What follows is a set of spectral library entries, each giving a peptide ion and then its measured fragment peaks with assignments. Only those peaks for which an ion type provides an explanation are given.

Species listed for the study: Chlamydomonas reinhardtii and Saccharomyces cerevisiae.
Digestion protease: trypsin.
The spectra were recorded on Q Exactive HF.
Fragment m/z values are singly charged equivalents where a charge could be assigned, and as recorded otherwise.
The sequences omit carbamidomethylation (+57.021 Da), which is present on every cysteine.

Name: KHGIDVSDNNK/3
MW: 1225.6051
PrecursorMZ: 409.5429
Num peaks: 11
86.097 100 immonium L/I
110.071 23 immonium H
129.102 95 y1-H2O
130.086 28 y1-NH3
147.113 74 y1
261.155 29 y2
266.161 22 b2
375.200 29 y3
490.226 29 y4
551.294 25 b5
577.260 85 y5
Reliability: very high, 99%

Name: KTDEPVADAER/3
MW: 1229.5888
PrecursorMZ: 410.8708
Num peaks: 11
102.055 17 immonium E
158.093 12 y1-NH3
175.119 70 y1
358.175 8 y3-NH3
375.199 67 y3
456.208 15 b4-H2O
474.219 63 b4
490.224 47 y4
561.262 100 y5
571.271 35 b5
670.342 11 b6
Reliability: very high, 99%

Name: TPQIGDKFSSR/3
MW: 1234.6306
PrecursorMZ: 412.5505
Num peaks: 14
86.097 71 immonium L/I
101.071 22 immonium Q
120.081 78 immonium F
171.114 27 a2
175.119 52 y1
262.152 13 y2
349.183 100 y3
496.251 83 y4
511.254 27 PQIGD internal
567.794 16 y10^2
796.393 73 y7
909.480 41 y8
1019.518 68 y9-H2O
1134.586 33 y10
Reliability: very high, 99%